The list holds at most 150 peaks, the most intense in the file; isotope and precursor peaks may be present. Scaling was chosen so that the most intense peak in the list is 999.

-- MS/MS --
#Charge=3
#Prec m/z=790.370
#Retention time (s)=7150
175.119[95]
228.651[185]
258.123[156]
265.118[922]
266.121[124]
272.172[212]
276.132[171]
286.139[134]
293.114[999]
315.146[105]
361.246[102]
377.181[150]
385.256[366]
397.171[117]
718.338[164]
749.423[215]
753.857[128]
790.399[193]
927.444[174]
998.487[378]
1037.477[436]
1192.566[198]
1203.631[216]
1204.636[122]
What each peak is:
175.119 → y1 +R
272.172 → y2 +P
385.256 → y3 +L
927.444 → y8
998.487 → y9 +A
1192.566 → y11 +GH
718.338 → y13^2+ +GW
753.857 → y14^2+ +A
293.114 → b2 +YE
265.118 → a2
258.123 → internal WA
286.139 → internal VDA
315.146 → internal WAG
266.121 → a2 M+1
Peptide candidates: {"YEVDAVWAGWGHASENPDLPR": 0.90}
PTMs: none
Theoretical neutral mass: 2368.0873 Da
From protein: Acetyl-CoA carboxylase (pod-2, H2L0M0)
Taxon: Caenorhabditis elegans
Observed mass: 2368.088 Da

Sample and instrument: The sample is from Caenorhabditis elegans. Conditions of this sample: material: whole animals, neuronal proteins labelled by TurboID; genotype: pkc-1(nj3) loss of function; pan-neuronal TurboID; time: young adult; extract: streptavidin-enriched proteins, total peptides. Protease used: trypsin. Instrument used: Q Exactive HF. Fragmentation used: HCD.